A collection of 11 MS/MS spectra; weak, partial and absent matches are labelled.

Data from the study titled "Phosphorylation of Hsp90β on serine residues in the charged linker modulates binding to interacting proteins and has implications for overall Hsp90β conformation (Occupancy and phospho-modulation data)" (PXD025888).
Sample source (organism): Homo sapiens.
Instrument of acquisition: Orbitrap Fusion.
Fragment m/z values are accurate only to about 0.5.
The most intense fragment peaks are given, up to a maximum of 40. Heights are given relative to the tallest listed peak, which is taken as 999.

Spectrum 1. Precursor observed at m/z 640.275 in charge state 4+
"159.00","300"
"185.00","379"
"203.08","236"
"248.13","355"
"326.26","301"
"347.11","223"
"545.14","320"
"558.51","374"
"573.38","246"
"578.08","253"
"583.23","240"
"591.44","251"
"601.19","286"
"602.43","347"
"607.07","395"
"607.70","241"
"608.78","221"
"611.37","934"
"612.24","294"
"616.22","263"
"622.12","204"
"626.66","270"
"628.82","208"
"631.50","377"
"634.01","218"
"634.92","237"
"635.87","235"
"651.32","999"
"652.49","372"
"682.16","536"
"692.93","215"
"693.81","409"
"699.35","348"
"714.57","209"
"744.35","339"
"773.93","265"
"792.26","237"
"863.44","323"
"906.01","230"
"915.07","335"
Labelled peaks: no assignments
Top candidate: unidentified

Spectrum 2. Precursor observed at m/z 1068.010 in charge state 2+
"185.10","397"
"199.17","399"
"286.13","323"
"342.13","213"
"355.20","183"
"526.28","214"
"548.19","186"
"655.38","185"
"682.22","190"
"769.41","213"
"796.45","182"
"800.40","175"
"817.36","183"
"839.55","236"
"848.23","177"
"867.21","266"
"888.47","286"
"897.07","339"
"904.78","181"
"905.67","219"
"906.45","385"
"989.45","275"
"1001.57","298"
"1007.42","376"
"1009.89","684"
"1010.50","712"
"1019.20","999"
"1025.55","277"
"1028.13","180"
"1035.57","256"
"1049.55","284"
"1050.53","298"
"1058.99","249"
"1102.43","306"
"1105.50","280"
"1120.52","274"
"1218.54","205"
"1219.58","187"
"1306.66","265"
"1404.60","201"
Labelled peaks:
m/z 355.20: y3 +SLK(+8)
m/z 526.28: y5 +GN
m/z 867.21: y8 +SSS(ph)
m/z 1105.50: y10 +TH
m/z 1218.54: y11 +L
m/z 1404.60: y13 +SV
m/z 342.13: b3 +LID
m/z 682.22: y7-H3PO4
m/z 769.41: y8-H3PO4
m/z 906.45: y9-H3PO4
m/z 1007.42: y10-H3PO4
m/z 1120.52: y11-H3PO4
m/z 1306.66: y13-H3PO4
m/z 888.47: y18-H2O 2+
m/z 800.40: b9-H2O
m/z 199.17: a2
m/z 1019.20: p-H3PO4 2+
m/z 1058.99: p-H2O 2+
Top candidate: LIDSSGSASVLTHSSS(ph)GNSLK(+8)
Probability: 60%
Close rivals: LIDSSGSASVLTHS(ph)SSGNSLK(+8) (prob. 20%); LIDSSGSASVLTHSS(ph)SGNSLK(+8) (prob. 15%)
The peaks do not settle the modification site.

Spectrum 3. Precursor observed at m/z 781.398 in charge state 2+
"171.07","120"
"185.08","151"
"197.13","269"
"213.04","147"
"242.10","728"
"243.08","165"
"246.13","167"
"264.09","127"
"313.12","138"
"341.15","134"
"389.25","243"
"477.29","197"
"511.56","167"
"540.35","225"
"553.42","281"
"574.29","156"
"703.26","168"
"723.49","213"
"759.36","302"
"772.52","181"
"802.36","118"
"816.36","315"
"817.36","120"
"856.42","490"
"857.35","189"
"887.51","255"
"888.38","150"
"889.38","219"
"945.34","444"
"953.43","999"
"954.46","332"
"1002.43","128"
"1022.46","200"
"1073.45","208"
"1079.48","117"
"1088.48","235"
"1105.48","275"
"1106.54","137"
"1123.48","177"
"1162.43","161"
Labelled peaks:
m/z 389.25: y3 +PHK(+8)
m/z 759.36: y7
m/z 856.42: y8 +P
m/z 953.43: y9 +P
m/z 477.29: y9 2+
m/z 242.10: b3 +AAV
m/z 341.15: b4 +V
m/z 1022.46: y10-H3PO4
m/z 1123.48: y11-H3PO4
m/z 802.36: b9-H3PO4
m/z 313.12: a4
m/z 772.52: p-H2O 2+
m/z 857.35: y8 iso1
m/z 954.46: y9 iso1
Top candidate: AAVVTS(ph)PPPTTAPHK(+8)
Probability: 95%
Order not shown by the fragments: A1-V3, T5-S6, P9-A12, P13-K15

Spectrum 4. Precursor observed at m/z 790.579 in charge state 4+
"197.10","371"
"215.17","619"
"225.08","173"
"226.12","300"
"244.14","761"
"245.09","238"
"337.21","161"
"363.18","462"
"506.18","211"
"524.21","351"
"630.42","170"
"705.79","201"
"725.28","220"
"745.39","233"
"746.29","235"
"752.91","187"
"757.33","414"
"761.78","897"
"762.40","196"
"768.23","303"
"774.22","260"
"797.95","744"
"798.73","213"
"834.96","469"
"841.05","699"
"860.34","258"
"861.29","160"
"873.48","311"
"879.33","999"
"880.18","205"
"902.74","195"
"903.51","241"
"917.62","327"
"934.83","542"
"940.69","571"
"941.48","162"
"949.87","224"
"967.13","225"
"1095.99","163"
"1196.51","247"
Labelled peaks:
m/z 244.14: y2 +PK
m/z 630.42: y5 +EEK
m/z 745.39: y6 +D
m/z 860.34: y7 +D
m/z 746.29: y12 2+
m/z 902.74: y15 2+ +GEK
m/z 967.13: y16 2+ +K
m/z 1095.99: y18 2+ +EE
m/z 774.22: y19 3+ +E
m/z 1196.51: y20 2+ +A
m/z 797.95: y20 3+
m/z 841.05: y21 3+ +E
m/z 879.33: y22 3+ +D
m/z 917.62: y23 3+ +D
m/z 226.12: y2-H2O
m/z 225.08: b2-H2O
m/z 762.40: b13-H2O 2+
m/z 215.17: a2
m/z 861.29: y7 iso1
Top candidate: EIS(ph)DDEAEEEKGEKEEEDKDDEEKPK
Probability: 99%
Order not shown by the fragments: E1-S3, G12-K14, E15-K19, E22-K24, P25-K26

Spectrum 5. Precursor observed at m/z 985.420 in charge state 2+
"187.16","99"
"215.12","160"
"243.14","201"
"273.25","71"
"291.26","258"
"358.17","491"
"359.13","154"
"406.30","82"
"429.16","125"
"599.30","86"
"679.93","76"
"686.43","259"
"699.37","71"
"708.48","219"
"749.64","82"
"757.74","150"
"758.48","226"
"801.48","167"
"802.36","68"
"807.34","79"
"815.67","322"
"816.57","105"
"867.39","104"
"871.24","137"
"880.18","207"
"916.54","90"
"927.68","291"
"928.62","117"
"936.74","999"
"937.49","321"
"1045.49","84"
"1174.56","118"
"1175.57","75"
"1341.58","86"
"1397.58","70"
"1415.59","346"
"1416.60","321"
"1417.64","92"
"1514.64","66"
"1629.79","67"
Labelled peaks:
m/z 291.26: y2 +K(+8)K(+8)
m/z 406.30: y3 +D
m/z 599.30: y5 +GK(+8)
m/z 686.43: y6 +S
m/z 801.48: y7 +D
m/z 916.54: y8 +D
m/z 1045.49: y9 +E
m/z 1174.56: y10 +E
m/z 807.34: y14 2+
m/z 243.14: b2 +IE
m/z 358.17: b3 +D
m/z 273.25: y2-H2O
m/z 679.93: y12-H3PO4 2+
m/z 1415.59: y13-H3PO4
m/z 708.48: y13-H3PO4 2+
m/z 1514.64: y14-H3PO4
m/z 1629.79: y15-H3PO4
m/z 815.67: y15-H3PO4 2+
m/z 880.18: y16-H3PO4 2+
m/z 215.12: a2
m/z 429.16: a4
m/z 757.74: y13 2+ or y14-H3PO4 2+
m/z 936.74: p-H3PO4 2+
m/z 359.13: b3 iso1
m/z 802.36: y7 iso1
m/z 1175.57: y10 iso1
m/z 1416.60: y13-H3PO4 iso1
Top candidate: IEDVGS(ph)DEEDDSGK(+8)DK(+8)K(+8)
Probability: 99%
Order not shown by the fragments: I1-E2, V4-D7, G13-K14

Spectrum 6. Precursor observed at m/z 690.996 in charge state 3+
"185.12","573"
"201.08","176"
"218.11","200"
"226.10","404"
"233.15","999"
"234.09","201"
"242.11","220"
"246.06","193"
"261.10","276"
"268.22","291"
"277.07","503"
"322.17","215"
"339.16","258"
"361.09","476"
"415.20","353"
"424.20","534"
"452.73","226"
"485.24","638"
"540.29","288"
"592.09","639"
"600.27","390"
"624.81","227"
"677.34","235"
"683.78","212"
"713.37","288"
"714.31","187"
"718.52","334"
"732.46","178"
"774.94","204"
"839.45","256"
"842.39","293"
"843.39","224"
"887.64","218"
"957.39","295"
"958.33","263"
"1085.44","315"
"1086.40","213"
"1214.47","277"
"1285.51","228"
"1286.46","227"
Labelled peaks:
m/z 242.11: y2 +SK(+8)
m/z 540.29: y5 +GLQ
m/z 677.34: y6 +H
m/z 339.16: y6 2+
m/z 452.73: y9 2+ +GGL
m/z 592.09: y11 2+ +YD
m/z 683.78: y13 2+ +PS
m/z 624.81: y18 3+
m/z 718.52: y14-H3PO4 2+
m/z 774.94: y15-H3PO4 2+
m/z 842.39: b18-H2O 2+
m/z 424.20: y12 3+ or y8 2+
Top candidate: AGAPGALS(ph)PSYDGGLHGLQSK(+8)
Probability: 95%
Order not shown by the fragments: A1-A3, P4-S8, P9-S10, Y11-D12, G13-L15, G17-Q19, S20-K21

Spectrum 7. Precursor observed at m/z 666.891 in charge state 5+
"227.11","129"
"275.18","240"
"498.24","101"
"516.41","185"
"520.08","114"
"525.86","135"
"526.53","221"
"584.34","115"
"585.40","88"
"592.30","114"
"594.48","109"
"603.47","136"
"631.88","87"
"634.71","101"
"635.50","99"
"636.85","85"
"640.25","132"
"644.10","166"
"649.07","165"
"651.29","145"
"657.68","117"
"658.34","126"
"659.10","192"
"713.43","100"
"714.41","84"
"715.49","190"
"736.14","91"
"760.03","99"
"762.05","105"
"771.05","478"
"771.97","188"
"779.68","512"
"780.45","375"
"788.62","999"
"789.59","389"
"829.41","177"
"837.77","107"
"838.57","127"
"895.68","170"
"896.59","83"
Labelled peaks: no assignments
Top candidate: no peptide assigned

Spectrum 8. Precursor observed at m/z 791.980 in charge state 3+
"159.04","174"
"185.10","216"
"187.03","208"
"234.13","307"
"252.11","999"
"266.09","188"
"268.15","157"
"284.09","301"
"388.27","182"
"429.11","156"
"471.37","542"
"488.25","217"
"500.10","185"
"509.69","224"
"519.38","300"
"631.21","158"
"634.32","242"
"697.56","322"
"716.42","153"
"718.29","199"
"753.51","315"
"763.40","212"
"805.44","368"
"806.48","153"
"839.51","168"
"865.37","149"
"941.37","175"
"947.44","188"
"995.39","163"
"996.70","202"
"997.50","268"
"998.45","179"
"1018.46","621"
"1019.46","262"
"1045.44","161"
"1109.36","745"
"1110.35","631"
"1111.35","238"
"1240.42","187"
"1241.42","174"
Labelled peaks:
m/z 252.11: y2 +PK(+8)
m/z 388.27: y3 +K(+8)
m/z 519.38: y4 +M
m/z 634.32: y5 +D
m/z 763.40: y6 +E
m/z 1045.44: y8 +S(ph)D
m/z 187.03: b2 +EG
m/z 284.09: b3 +P
m/z 234.13: y2-H2O
m/z 947.44: y8-H3PO4
m/z 1018.46: y9-H3PO4
m/z 509.69: y9-H3PO4 2+
m/z 839.51: y14-H3PO4 2+
m/z 266.09: b3-H2O
m/z 718.29: b7-H2O
m/z 865.37: b8-H2O
m/z 995.39: b9-NH3
m/z 1109.36: b10-H2O
m/z 1240.42: b11-H2O
m/z 159.04: a2
m/z 1019.46: y9-H3PO4 iso1
m/z 1241.42: b11-H2O iso1
Top candidate: EGPGEEHFEDMAS(ph)DEDMK(+8)PK(+8)
Probability: 99%
Order not shown by the fragments: E1-G2, G4-A12, S13-D14, P19-K20

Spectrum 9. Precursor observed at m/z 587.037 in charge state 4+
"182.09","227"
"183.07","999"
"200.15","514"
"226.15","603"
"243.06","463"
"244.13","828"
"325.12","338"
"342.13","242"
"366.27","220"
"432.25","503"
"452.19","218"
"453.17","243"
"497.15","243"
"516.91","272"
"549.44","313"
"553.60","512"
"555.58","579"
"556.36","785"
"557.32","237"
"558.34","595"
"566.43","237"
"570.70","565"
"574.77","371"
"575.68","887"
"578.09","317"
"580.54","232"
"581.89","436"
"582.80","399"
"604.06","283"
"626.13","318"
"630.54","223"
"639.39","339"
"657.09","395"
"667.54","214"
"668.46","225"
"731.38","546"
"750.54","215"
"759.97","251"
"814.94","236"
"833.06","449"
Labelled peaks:
m/z 244.13: y2 +PK
m/z 556.36: y5 +PSK
m/z 342.13: b3 +QVN
m/z 575.68: b11 2+
m/z 226.15: y2-H2O
m/z 639.39: y6-H3PO4
m/z 452.19: b4-H2O
m/z 453.17: b4-NH3
m/z 200.15: a2
m/z 626.13: y17 3+ or b18-H3PO4 3+
m/z 557.32: y5 iso1
Top candidate: QVNQISGAHNTSDKQT(ph)PSKPK
Probability: 60%
Close rivals: QVNQISGAHNTS(ph)DKQTPSKPK (prob. 20%); QVNQIS(ph)GAHNTSDKQTPSKPK (prob. 15%)
The peaks do not settle the modification site.

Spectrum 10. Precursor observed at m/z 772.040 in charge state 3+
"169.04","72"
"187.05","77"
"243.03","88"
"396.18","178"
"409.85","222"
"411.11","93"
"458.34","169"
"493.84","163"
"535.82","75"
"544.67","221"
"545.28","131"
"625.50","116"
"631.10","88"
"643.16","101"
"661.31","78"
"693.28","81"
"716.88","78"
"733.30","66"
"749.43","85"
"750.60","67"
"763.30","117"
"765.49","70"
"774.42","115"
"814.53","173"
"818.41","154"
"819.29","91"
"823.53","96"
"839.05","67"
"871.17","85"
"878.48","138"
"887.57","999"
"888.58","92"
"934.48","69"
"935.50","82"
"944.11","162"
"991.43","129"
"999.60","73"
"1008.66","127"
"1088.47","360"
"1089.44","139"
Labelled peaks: no assignments
Top candidate: no peptide assigned

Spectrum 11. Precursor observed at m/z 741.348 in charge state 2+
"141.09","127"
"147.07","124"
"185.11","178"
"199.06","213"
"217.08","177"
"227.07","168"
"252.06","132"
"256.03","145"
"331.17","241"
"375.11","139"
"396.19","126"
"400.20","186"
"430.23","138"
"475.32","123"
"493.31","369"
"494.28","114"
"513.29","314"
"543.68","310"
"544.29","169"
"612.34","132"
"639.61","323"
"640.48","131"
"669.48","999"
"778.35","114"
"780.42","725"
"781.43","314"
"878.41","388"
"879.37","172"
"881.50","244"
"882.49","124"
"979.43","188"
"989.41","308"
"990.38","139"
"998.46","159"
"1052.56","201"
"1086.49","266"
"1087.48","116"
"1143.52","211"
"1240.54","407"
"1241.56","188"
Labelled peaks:
m/z 147.07: y1 +K
m/z 331.17: y3 +PS
m/z 878.41: y8
m/z 979.43: y9 +T
m/z 375.11: b4
m/z 217.08: y2-NH3
m/z 400.20: y4-H3PO4
m/z 513.29: y5-H3PO4
m/z 612.34: y6-H3PO4
m/z 780.42: y8-H3PO4
m/z 881.50: y9-H3PO4
m/z 141.09: b2-H2O
m/z 256.03: b3-H2O
m/z 475.32: a5
m/z 879.37: y8 iso1
m/z 882.49: y9-H3PO4 iso1
Top candidate: GTDTQTPAVLS(ph)PSK
Probability: 98%
Order not shown by the fragments: G1-T4, P7-S11, P12-S13